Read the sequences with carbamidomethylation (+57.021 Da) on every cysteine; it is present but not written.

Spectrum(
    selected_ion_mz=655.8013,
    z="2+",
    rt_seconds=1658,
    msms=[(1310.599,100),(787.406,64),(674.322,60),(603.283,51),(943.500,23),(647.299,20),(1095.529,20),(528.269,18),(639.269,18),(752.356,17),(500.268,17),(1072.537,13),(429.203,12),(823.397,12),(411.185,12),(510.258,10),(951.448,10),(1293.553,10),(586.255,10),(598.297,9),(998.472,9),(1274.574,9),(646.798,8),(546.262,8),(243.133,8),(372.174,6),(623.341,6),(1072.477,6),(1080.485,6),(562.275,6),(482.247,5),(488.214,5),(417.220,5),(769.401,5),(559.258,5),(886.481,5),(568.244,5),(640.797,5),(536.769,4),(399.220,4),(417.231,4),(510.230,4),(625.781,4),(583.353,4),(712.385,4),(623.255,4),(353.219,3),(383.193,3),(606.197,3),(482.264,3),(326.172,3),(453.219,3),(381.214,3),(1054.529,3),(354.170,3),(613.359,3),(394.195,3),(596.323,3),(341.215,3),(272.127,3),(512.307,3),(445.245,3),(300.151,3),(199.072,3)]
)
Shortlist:
- MVEQALADYDR (80%)
Matched peaks: 488.214 is b4 | 559.258 is b5 | 568.244 is y4 | 639.269 is y5 | 646.798 is precursor-H2O++ | 647.299 is precursor-NH3++ | 752.356 is y6 | 823.397 is y7 | 951.448 is y8 | 1080.485 is y9 | 1310.599 is precursor

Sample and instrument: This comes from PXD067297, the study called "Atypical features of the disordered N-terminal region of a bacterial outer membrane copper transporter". Biological source: Caulobacter vibrioides NA1000. Sample details: strain: NA1000; medium: PYE. The digestion used trypsin. Which instrument? timsTOF Pro.